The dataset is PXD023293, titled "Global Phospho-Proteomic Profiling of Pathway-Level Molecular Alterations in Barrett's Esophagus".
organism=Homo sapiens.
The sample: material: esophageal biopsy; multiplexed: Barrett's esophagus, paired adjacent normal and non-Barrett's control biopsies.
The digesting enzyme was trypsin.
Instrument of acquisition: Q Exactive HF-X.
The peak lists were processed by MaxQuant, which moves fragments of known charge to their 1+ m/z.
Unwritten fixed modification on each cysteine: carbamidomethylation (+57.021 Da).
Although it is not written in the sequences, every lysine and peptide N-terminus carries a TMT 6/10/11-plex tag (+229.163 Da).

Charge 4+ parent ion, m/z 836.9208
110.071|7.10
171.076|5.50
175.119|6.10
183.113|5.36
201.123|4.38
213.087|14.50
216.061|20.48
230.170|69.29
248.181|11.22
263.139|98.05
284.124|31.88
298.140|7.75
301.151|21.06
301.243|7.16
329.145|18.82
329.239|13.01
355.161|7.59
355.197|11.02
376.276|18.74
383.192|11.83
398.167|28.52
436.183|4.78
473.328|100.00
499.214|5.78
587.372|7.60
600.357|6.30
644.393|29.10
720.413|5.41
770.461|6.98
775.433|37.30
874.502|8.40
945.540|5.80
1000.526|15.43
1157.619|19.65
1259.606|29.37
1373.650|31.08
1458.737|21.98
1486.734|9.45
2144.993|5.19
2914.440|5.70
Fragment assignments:
* 263.139 = y2
* 329.239 = b1
* 600.357 = b4
* 1000.526 = b7
* 1259.606 = b10
* 1373.650 = b11
* 1486.734 = b12
* 2144.993 = b20
* 2914.440 = b25
* 301.243 = a1
* 1458.737 = a12
* 284.124 = internal-DPA
* 230.170 = whole tag
Rank 1: VVGDREN(deam)GSDNLPSSAGSGDKPLSDPAPF 85%
Mods: deamidation on N7; Molecular formula: C137[13C]8H228N36[15N]2O52; Bond coverage: 9 of 28; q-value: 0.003; Neutral mass: 3343.654 Da; Order taken from the database: V2-D4, R5-N7, G8-D10, P13-D20, K21-D25, P26-A27, P28-F29